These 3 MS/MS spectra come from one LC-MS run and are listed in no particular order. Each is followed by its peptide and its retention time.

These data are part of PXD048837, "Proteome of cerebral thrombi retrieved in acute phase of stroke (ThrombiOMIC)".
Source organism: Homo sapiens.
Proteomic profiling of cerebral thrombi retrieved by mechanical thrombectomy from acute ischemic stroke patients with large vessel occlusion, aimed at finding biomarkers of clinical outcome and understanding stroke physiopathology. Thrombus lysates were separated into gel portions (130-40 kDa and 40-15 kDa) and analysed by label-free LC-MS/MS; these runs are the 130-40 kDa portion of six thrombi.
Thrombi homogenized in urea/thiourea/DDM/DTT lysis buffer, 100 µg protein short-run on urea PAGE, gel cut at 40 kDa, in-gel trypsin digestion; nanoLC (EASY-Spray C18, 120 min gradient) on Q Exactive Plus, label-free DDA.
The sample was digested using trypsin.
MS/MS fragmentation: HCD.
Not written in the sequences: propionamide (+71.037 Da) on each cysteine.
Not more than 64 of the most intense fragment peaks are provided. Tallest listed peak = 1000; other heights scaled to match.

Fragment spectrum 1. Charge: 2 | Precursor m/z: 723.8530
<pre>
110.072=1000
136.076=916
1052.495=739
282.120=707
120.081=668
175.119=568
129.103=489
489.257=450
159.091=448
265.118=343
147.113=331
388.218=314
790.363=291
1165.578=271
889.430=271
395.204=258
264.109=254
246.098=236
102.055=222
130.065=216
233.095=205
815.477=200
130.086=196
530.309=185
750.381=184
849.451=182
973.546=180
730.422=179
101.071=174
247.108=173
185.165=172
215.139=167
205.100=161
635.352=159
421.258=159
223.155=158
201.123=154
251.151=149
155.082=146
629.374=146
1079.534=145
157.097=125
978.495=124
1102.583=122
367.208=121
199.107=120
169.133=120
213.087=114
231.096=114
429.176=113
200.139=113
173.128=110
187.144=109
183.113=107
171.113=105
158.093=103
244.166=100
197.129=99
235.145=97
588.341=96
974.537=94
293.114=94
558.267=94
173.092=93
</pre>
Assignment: GSHLYVWDWQR
ID confidence: confident, 99%
Assignments:
mz,ion
101.07,imm Q
110.07,imm H
136.08,imm Y
158.09,y1-NH3+
159.09,imm W
175.12,y1+
223.16,internal HL-CO
251.15,internal HL
264.11,b3-H2O+
282.12,b3+
367.21,a4+
395.20,b4+
489.26,y3+
558.27,b5+
790.36,y5+
889.43,y6+
1052.50,y7+
1165.58,y8+
RT: 21.1 min

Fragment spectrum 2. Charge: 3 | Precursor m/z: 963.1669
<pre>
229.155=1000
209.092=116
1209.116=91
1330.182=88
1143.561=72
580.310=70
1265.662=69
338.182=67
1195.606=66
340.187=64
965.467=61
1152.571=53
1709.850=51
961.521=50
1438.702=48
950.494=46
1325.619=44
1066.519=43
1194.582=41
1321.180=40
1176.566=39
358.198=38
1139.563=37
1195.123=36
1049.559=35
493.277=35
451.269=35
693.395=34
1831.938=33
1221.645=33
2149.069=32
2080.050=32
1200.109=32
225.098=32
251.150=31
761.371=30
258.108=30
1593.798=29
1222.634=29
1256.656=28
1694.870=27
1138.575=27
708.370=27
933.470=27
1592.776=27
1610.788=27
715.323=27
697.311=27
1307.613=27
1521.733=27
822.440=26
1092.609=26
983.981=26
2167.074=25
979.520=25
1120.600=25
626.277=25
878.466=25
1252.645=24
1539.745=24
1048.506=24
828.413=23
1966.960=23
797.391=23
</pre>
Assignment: EGISQEALHTQMLTAVQEISHLIEPL
ID confidence: confident, 99%
Assignments:
mz,ion
225.10,internal SH
229.16,y2+
251.15,internal LH
258.11,internal QE
338.18,internal ISH
340.19,y3-H2O+
358.20,y3+
451.27,internal ISHL
493.28,internal HLIE
626.28,b6-H2O+
697.31,b7-H2O+
715.32,b7+
761.37,b14-H2O++
797.39,b15-NH3++
828.41,b8+
965.47,b9+
983.98,b18++
1048.51,b10-H2O+
1066.52,b10+
1143.56,b21-H2O++
1152.57,b21++
1176.57,b11-H2O+
1194.58,b11+
1200.11,b22-H2O++
1209.12,b22++
1256.66,b23-H2O++
1265.66,b23++
1307.61,b12-H2O+
1321.18,b24-H2O++
1325.62,b12+
1330.18,b24++
1438.70,b13+
1521.73,b14-H2O+
1539.75,b14+
1592.78,b15-H2O+
1610.79,b15+
1709.85,b16+
1966.96,b18+
2080.05,b19+
2149.07,b20-H2O+
2167.07,b20+
RT: 48.4 min

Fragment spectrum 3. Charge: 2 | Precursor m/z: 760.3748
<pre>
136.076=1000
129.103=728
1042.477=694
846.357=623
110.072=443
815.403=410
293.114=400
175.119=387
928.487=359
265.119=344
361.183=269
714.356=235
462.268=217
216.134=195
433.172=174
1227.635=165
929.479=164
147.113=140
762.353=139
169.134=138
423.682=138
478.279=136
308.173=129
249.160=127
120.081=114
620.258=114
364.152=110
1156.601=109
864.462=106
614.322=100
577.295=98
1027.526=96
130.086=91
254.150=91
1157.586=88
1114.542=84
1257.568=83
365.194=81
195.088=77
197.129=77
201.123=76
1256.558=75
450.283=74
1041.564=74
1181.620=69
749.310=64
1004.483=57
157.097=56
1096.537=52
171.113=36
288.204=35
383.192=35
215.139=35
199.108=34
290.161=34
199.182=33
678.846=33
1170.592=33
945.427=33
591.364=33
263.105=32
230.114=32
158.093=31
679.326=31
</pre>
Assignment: YEAS[+27.9949]ILTHDSSIR
ID confidence: probable, 85%
Assignments:
mz,ion
110.07,imm H
136.08,imm Y
158.09,y1-NH3+
175.12,y1+
197.13,internal LT-H2O
201.12,internal SI
215.14,internal LT
265.12,a2+
288.20,y2+
293.11,b2+
364.15,b3+
462.27,y4+
577.30,y5+
614.32,y11++
678.85,y12++
714.36,y6+
815.40,y7+
928.49,y8+
1041.56,y9+
1156.60,y10+
1227.64,y11+
RT: 13.9 min